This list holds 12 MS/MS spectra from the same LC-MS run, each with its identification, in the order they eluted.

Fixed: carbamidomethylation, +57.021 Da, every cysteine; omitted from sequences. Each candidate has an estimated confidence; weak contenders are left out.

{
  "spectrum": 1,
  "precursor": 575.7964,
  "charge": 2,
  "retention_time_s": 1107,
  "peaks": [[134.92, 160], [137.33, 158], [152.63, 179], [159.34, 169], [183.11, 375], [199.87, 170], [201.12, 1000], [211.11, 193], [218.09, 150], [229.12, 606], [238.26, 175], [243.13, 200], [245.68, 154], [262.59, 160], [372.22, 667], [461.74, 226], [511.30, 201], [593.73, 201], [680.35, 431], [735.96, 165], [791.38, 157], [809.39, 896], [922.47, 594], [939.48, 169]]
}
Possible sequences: {"EVIENGHPQK": "high, 90%"}
Modifications: none
Formula: C49H79N15O17
Calculated mass: 1149.5778 Da
Protein match: Sulfotransferase (EHI_092490, C4LV11)
Residues the ladder does not order: E1-V2, N5-H7, P8-K10
Ion assignments: 201.12 is a2; 211.11 is b2-H2O; 229.12 is b2; 243.13 is IE internal; 372.22 is y3; 461.74 is y8²⁺; 680.35 is y6; 791.38 is y7-H2O; 809.39 is y7; 922.47 is y8

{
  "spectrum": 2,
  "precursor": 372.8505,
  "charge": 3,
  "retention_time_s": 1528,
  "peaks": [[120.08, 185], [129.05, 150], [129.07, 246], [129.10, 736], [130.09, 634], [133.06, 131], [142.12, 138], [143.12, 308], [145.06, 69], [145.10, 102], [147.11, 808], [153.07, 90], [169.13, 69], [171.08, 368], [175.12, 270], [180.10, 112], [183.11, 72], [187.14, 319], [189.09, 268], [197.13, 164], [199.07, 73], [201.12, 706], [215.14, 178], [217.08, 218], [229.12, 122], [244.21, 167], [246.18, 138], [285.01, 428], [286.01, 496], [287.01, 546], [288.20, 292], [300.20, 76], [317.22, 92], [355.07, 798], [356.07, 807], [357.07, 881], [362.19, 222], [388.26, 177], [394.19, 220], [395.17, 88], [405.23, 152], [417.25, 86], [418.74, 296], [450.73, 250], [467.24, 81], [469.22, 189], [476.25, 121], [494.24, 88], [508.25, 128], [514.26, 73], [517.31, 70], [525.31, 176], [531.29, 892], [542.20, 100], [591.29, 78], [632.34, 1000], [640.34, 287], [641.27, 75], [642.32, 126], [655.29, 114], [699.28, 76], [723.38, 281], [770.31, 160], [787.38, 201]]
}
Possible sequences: {"TDLM[+15.9949]DHAAVK": "very high, 99%"}
Modifications: oxidation on M4
Formula: C46H77N13O17S
Calculated mass: 1115.5281 Da
Protein match: Rab family GTPase (EHI_143650, A0A8U0WP91)
Residues the ladder does not order: none
Ion assignments: 129.10 is y1-H2O; 130.09 is y1-NH3; 147.11 is y1; 189.09 is a2; 199.07 is b2-H2O; 217.08 is b2; 246.18 is y2; 317.22 is y3; 362.19 is y7-CH4SO²⁺; 388.26 is y4; 394.19 is y7²⁺; 395.17 is DHAA internal; 418.74 is y8-CH4SO²⁺; 450.73 is y8²⁺; 476.25 is y9-CH4SO²⁺; 508.25 is y9²⁺; 525.31 is y5; 640.34 is y6; 723.38 is y7-CH4SO; 787.38 is y7

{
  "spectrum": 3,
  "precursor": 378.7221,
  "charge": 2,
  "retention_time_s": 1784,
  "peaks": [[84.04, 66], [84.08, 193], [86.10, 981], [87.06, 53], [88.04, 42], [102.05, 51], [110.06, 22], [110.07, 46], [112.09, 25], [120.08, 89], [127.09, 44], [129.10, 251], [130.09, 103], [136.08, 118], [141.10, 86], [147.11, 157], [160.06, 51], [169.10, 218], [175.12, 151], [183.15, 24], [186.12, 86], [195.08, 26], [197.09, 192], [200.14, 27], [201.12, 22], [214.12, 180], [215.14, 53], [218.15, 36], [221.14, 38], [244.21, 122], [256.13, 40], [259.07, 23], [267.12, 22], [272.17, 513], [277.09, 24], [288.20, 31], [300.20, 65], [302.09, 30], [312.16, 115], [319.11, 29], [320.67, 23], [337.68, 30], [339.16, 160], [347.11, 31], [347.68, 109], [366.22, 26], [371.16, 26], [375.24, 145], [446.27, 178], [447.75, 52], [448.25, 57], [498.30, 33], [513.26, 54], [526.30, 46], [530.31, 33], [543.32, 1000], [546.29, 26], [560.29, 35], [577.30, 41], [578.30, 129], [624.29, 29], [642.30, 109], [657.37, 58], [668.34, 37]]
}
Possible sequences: {"VNPASIR": "very high, 99%"}
Modifications: none
Formula: C32H57N11O10
Calculated mass: 755.4290 Da
Protein match: Cell division cycle protein 48, putative (EHI_045120, C4LTC5)
Residues the ladder does not order: none
Ion assignments: 86.10 is immonium L/I; 87.06 is immonium N; 112.09 is immonium R-NH3; 141.10 is PA-CO internal; 169.10 is PA internal; 175.12 is y1; 186.12 is a2; 197.09 is b2-NH3; 201.12 is SI internal; 214.12 is b2; 256.13 is PAS internal; 272.17 is y5²⁺; 288.20 is y2; 320.67 is y6-NH3²⁺; 375.24 is y3; 446.27 is y4; 526.30 is y5-NH3; 543.32 is y5; 657.37 is y6

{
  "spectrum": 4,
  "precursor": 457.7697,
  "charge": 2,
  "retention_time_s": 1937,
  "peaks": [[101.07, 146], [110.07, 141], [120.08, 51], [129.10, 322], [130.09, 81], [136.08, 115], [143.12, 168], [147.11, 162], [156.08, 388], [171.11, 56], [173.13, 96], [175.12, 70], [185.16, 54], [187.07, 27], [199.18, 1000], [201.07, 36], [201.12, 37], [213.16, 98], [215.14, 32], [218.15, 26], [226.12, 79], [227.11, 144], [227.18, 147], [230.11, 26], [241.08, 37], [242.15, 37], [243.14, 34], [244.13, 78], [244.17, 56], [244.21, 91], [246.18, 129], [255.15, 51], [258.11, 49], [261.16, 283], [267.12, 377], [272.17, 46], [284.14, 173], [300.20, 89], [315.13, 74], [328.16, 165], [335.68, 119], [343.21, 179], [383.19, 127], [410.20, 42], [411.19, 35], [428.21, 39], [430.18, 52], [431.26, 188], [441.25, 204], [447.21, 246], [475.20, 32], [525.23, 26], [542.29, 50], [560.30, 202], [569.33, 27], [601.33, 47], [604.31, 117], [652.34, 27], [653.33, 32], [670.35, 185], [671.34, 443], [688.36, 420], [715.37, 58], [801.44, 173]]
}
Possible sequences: {"LIQEGINK": "very high, 99%"}
Modifications: none
Formula: C40H71N11O13
Calculated mass: 913.5233 Da
Protein match: Vacuolar ATP synthase subunit E, putative (EHI_182560, C4LV37)
Residues the ladder does not order: G5-I6
Ion assignments: 101.07 is immonium Q; 129.10 is y1-H2O; 130.09 is y1-NH3; 143.12 is GI-CO internal; 147.11 is y1; 171.11 is GI internal; 187.07 is EG internal; 199.18 is a2; 227.18 is b2; 230.11 is QE-CO internal; 242.15 is IQ internal; 243.14 is y2-H2O; 244.13 is y2-NH3; 258.11 is QE internal; 261.16 is y2; 315.13 is QEG internal; 335.68 is y6-H2O²⁺; 428.21 is IQEG internal; 431.26 is y4; 542.29 is y5-H2O; 560.30 is y5; 670.35 is y6-H2O; 671.34 is y6-NH3; 688.36 is y6; 801.44 is y7

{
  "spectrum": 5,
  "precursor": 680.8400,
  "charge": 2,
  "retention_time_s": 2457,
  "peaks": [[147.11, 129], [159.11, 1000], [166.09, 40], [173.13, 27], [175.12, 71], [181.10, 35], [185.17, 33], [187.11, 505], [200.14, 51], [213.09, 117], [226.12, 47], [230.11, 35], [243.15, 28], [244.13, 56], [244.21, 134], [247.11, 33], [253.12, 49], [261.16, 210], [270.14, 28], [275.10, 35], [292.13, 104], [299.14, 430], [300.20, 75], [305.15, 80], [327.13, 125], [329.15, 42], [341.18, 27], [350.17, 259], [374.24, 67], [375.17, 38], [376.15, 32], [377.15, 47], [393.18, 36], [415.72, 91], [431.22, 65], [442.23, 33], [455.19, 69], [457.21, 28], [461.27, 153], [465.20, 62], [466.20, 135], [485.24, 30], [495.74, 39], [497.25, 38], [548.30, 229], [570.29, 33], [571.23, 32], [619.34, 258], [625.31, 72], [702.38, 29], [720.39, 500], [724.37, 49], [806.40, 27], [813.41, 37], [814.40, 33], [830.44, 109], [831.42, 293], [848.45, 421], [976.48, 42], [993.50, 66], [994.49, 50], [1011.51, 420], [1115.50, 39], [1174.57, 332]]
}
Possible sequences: {"SVYYQTASSINK": "very high, 99%"}
Modifications: none
Formula: C60H93N15O21
Calculated mass: 1359.6670 Da
Protein match: Beta'-coat protein (EHI_118050, C4LYY9)
Residues the ladder does not order: S1-V2
Ion assignments: 147.11 is y1; 159.11 is a2; 187.11 is b2; 230.11 is QT internal; 243.15 is y2-H2O; 244.13 is y2-NH3; 261.16 is y2; 292.13 is YQ internal; 299.14 is YY-CO internal; 327.13 is YY internal; 350.17 is b3; 374.24 is y3; 375.17 is YQT-H2O internal; 393.18 is YQT internal; 415.72 is y8-H2O²⁺; 455.19 is YYQ internal; 461.27 is y4; 497.25 is y9-H2O²⁺; 548.30 is y5; 619.34 is y6; 702.38 is y7-H2O; 720.39 is y7; 830.44 is y8-H2O; 831.42 is y8-NH3; 848.45 is y8; 993.50 is y9-H2O; 994.49 is y9-NH3; 1011.51 is y9; 1174.57 is y10

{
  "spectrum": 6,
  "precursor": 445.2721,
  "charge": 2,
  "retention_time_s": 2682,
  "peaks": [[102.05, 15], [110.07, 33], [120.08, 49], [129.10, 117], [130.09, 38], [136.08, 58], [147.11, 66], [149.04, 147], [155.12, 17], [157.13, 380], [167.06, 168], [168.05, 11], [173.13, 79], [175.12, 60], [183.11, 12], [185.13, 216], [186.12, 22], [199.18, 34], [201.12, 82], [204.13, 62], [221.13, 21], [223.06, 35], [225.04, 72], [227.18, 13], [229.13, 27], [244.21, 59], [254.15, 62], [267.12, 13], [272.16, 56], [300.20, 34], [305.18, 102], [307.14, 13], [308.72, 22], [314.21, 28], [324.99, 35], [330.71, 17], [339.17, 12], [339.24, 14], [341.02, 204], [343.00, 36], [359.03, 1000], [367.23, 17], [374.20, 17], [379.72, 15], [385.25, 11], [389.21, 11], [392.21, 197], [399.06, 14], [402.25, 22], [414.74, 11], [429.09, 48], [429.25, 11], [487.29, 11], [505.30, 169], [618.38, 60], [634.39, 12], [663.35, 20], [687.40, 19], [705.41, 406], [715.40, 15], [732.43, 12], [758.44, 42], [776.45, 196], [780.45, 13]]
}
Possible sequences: {"LASLISTGK": "very high, 99%"}
Modifications: none
Formula: C39H72N10O13
Calculated mass: 888.5280 Da
Protein match: NADP-dependent isopropanol dehydrogenase (ADH1, P35630)
Residues the ladder does not order: none
Ion assignments: 129.10 is y1-H2O; 130.09 is y1-NH3; 147.11 is y1; 157.13 is a2; 173.13 is SL-CO internal; 183.11 is SL-H2O internal; 185.13 is b2; 186.12 is y2-H2O; 199.18 is LI-CO internal; 201.12 is SL internal; 204.13 is y2; 227.18 is LI internal; 254.15 is b3-H2O; 272.16 is b3; 305.18 is y3; 314.21 is SLI internal; 367.23 is b4-H2O; 374.20 is y4-H2O; 379.72 is y8-H2O²⁺; 385.25 is b4; 392.21 is y4; 487.29 is y5-H2O; 505.30 is y5; 618.38 is y6; 687.40 is y7-H2O; 705.41 is y7; 758.44 is y8-H2O; 776.45 is y8

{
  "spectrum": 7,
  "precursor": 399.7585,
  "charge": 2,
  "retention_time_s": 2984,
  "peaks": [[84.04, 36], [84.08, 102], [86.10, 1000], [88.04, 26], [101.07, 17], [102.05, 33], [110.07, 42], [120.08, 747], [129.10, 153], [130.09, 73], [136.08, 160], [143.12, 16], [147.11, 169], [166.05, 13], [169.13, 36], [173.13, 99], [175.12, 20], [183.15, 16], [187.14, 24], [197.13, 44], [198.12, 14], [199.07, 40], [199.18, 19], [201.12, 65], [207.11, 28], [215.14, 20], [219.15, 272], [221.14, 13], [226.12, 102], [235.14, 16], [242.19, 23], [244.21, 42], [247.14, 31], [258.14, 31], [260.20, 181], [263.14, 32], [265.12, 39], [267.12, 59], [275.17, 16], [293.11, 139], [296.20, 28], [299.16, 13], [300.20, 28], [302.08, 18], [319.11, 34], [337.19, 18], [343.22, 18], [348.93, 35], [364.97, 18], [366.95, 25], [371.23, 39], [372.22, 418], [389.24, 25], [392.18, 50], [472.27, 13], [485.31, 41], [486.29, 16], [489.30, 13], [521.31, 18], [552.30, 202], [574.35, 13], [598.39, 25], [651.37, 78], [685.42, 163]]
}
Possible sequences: {"ISLIPQK": "very high, 99%"}
Modifications: none
Formula: C37H67N9O10
Calculated mass: 797.5011 Da
Protein match: Wntless-like transmembrane domain-containing protein (EHI_179320, C4M9X2)
Residues the ladder does not order: none
Ion assignments: 84.04 is immonium Q-NH3; 84.08 is immonium K-NH3; 86.10 is immonium L/I; 101.07 is immonium Q; 129.10 is y1-H2O; 130.09 is y1-NH3; 147.11 is y1; 173.13 is a2; 198.12 is PQ-CO internal; 201.12 is b2; 226.12 is PQ internal; 258.14 is y2-NH3; 275.17 is y2; 296.20 is b3-H2O; 343.22 is y6²⁺; 372.22 is y3; 485.31 is y4; 598.39 is y5; 685.42 is y6

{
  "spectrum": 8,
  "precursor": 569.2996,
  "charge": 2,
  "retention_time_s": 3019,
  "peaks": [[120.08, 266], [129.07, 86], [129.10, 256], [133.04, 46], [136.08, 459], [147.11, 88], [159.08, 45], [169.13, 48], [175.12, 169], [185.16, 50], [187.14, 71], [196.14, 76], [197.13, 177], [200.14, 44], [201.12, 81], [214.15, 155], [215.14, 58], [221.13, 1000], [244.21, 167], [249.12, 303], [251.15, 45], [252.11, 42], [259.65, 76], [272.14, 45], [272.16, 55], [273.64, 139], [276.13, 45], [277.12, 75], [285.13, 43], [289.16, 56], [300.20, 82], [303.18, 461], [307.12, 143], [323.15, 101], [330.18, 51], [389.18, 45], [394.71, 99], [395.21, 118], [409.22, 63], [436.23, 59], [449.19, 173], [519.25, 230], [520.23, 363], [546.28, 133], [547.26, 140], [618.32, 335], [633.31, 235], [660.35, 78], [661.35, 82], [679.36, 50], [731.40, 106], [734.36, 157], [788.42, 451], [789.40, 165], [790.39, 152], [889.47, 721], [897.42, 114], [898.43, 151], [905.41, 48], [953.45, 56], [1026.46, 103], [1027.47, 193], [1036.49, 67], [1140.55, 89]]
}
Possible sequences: {"TFTGLVTDQR": "very high, 99%"}
Modifications: none
Formula: C49H80N14O17
Calculated mass: 1136.5826 Da
Protein match: Uncharacterized protein (EHI_110000, C4M3L8)
Residues the ladder does not order: T1-F2, T7-D8
Ion assignments: 120.08 is immonium F; 159.08 is TG internal; 175.12 is y1; 201.12 is VT internal; 221.13 is a2; 249.12 is b2; 272.16 is TGL internal; 303.18 is y2; 389.18 is b4-H2O; 436.23 is y8-H2O²⁺; 519.25 is y4; 618.32 is y5; 731.40 is y6; 788.42 is y7; 889.47 is y8
Further peaks fit a co-eluting peptide: QIANHLEYTLACNR, charge 3, m/z 568.28; its peaks: 289.16 is y2; 449.19 is y3; 520.23 is y4; 633.31 is y5; 734.36 is y6; 897.42 is y7; 1026.46 is y8

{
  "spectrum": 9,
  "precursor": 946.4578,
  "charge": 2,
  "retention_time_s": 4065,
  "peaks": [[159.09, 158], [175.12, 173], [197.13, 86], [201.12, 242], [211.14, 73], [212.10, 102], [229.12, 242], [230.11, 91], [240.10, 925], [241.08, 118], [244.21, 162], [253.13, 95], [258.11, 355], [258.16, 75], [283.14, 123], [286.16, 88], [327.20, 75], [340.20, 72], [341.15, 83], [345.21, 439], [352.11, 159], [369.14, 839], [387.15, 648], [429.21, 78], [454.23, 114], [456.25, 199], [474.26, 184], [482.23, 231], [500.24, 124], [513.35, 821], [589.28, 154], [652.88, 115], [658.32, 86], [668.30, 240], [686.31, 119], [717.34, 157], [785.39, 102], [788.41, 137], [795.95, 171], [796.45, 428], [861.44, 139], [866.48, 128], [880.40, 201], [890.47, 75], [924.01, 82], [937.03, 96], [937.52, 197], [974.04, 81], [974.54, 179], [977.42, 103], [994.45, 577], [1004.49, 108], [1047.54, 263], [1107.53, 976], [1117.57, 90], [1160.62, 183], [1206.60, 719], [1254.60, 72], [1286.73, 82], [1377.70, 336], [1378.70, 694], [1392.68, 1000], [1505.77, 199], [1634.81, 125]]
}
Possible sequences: {"EQEIWVINYQDEPTK": "very high, 99%"}
Modifications: none
Formula: C85H126N20O29
Calculated mass: 1890.9000 Da
Residues the ladder does not order: E1-Q2, P13-K15
Ion assignments: 159.09 is immonium W; 230.11 is a2; 240.10 is b2-H2O; 241.08 is b2-NH3; 258.11 is b2; 258.16 is WV-CO internal; 286.16 is WV internal; 327.20 is y3-H2O; 345.21 is y3; 369.14 is b3-H2O; 387.15 is b3; 429.21 is EIW internal; 456.25 is y4-H2O; 474.26 is y4; 482.23 is b4-H2O; 500.24 is b4; 589.28 is y5; 658.32 is a5; 668.30 is b5-H2O; 686.31 is b5; 717.34 is y6; 785.39 is b6; 880.40 is y7; 977.42 is y8-NH3; 994.45 is y8; 1107.53 is y9; 1206.60 is y10; 1392.68 is y11; 1505.77 is y12; 1634.81 is y13

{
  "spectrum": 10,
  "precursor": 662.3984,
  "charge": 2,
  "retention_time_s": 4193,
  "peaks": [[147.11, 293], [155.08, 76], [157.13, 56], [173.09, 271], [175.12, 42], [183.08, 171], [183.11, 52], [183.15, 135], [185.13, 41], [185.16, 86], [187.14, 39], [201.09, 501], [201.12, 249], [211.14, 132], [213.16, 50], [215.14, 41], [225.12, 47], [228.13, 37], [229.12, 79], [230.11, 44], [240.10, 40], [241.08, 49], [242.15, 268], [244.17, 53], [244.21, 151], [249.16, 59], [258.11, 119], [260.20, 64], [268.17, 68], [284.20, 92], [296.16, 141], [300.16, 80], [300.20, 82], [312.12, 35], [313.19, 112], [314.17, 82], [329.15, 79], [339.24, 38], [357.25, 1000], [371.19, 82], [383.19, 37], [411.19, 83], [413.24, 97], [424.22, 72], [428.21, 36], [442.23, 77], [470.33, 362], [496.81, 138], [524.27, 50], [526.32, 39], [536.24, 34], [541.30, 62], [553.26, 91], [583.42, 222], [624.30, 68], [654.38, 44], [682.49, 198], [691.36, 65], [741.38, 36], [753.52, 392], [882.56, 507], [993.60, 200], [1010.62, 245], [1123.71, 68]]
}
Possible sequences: {"EALQEAVILPIK": "very high, 99%"}
Modifications: none
Formula: C61H106N14O18
Calculated mass: 1322.7810 Da
Protein match: Vacuolar sorting protein VPS4, putative (EHI_118900, C4LYN8)
Residues the ladder does not order: E1-A2
Ion assignments: 147.11 is y1; 157.13 is AL-CO internal; 173.09 is a2; 183.08 is b2-H2O; 183.15 is LP-CO internal; 185.13 is AL internal; 185.16 is VI-CO internal; 201.09 is b2; 211.14 is LP internal; 213.16 is VI internal; 230.11 is QE-CO internal; 240.10 is QE-H2O internal; 242.15 is LQ internal; 258.11 is QE internal; 260.20 is y2; 284.20 is AVI internal; 296.16 is b3-H2O; 300.16 is EAV internal; 313.19 is ALQ internal; 314.17 is b3; 329.15 is QEA internal; 339.24 is y3-H2O; 357.25 is y3; 371.19 is LQE internal; 413.24 is EAVI internal; 424.22 is b4-H2O; 428.21 is QEAV internal; 442.23 is b4; 470.33 is y4; 496.81 is y9-H2O²⁺; 553.26 is b5-H2O; 583.42 is y5; 624.30 is b6-H2O; 682.49 is y6; 741.38 is b7; 753.52 is y7; 882.56 is y8; 993.60 is y9-NH3; 1010.62 is y9; 1123.71 is y10

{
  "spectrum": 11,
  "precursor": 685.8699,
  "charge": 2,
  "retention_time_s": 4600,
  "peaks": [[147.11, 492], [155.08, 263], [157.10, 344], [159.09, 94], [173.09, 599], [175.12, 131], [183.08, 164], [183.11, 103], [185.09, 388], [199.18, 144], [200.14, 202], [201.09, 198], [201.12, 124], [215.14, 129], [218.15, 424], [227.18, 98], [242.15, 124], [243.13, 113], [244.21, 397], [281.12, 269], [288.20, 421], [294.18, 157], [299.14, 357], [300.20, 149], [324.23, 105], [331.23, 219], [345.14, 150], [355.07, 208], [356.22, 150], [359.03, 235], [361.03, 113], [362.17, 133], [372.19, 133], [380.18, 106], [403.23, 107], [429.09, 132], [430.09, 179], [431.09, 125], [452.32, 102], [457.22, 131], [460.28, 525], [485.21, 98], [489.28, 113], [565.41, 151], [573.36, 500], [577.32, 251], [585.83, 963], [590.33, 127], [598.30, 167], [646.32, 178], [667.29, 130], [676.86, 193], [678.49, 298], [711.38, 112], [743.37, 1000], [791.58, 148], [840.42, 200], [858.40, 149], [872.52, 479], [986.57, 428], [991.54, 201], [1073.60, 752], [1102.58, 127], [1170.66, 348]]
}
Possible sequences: {"EAPSNWLIEIAK": "very high, 99%"}
Modifications: none
Formula: C63H99N15O19
Calculated mass: 1369.7242 Da
Protein match: Aminoacyl-histidine dipeptidase, putative (EHI_042170, C4M4H1)
Residues the ladder does not order: E1-A2, W6-L7
Ion assignments: 147.11 is y1; 157.10 is PS-CO internal; 159.09 is immonium W; 173.09 is a2; 183.08 is b2-H2O; 185.09 is PS internal; 199.18 is LI-CO internal; 200.14 is y2-H2O; 201.09 is b2; 201.12 is y2-NH3; 215.14 is IE-CO internal; 218.15 is y2; 227.18 is LI internal; 243.13 is IE internal; 281.12 is PSN-H2O internal; 299.14 is PSN internal; 331.23 is y3; 356.22 is LIE internal; 460.28 is y4; 485.21 is PSNW internal; 573.36 is y5; 577.32 is y10-NH3²⁺; 585.83 is y10²⁺; 598.30 is PSNWL internal; 667.29 is b6-H2O; 676.86 is p-H2O²⁺; 711.38 is PSNWLI internal; 872.52 is y7; 986.57 is y8; 1073.60 is y9; 1170.66 is y10

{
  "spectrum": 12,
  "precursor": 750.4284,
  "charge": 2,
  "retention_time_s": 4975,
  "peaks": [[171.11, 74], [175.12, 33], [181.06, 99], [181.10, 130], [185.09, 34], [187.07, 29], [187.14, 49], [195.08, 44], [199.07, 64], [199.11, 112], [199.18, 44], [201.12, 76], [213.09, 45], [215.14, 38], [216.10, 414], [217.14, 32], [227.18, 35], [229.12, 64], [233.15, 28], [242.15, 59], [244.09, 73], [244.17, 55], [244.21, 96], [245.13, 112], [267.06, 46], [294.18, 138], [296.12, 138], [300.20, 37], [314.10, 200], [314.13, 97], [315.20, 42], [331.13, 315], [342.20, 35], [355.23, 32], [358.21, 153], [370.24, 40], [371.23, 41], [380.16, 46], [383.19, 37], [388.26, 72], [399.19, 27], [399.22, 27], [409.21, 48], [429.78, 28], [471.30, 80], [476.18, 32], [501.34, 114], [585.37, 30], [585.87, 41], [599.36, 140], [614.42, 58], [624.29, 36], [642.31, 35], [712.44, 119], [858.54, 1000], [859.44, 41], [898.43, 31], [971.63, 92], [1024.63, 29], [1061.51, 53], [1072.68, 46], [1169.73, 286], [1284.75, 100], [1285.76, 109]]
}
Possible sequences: {"SQDPTIPFILQLK": "very high, 99%"}
Modifications: none
Formula: C70H114N16O20
Calculated mass: 1498.8395 Da
Protein match: Uncharacterized protein (EHI_087610, C4LX26)
Residues the ladder does not order: S1-Q2, P7-F8, Q11-K13
Ion assignments: 171.11 is PT-CO internal; 181.10 is PT-H2O internal; 185.09 is DP-CO internal; 187.14 is TI-CO internal; 199.07 is b2-NH3; 199.11 is PT internal; 199.18 is IL-CO internal; 213.09 is DP internal; 215.14 is TI internal; 216.10 is b2; 217.14 is PF-CO internal; 227.18 is IL internal; 242.15 is LQ internal; 244.09 is QD internal; 245.13 is PF internal; 296.12 is DPT-H2O internal; 314.10 is b3-NH3; 314.13 is DPT internal; 331.13 is b3; 355.23 is ILQ internal; 358.21 is IPF internal; 370.24 is y3-H2O; 371.23 is y3-NH3; 388.26 is y3; 429.78 is y7²⁺; 471.30 is IPFI internal; 501.34 is y4; 585.37 is y10²⁺; 585.87 is y10²⁺ 13C; 599.36 is PFILQ internal; 614.42 is y5; 624.29 is b6-H2O; 642.31 is b6; 712.44 is PFILQL internal; 858.54 is y7; 971.63 is y8; 1072.68 is y9; 1169.73 is y10; 1284.75 is y11; 1285.76 is y11 13C

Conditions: The biological material was derived from Entamoeba histolytica HM-1:IMSS. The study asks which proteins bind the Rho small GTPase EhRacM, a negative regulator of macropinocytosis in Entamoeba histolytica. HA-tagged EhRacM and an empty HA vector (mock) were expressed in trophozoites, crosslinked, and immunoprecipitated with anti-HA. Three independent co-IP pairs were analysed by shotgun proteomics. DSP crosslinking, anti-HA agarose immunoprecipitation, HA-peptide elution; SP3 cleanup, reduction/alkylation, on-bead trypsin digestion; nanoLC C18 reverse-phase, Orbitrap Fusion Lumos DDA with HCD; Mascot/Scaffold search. Sample details: strain: HM-1:IMSS; material: trophozoites; genotype: HA-EhRacM overexpression; treatment: DSP crosslinking; medium: BIS medium; extract: anti-HA co-immunoprecipitation eluate. The protease here was trypsin. Recorded on Orbitrap Fusion Lumos.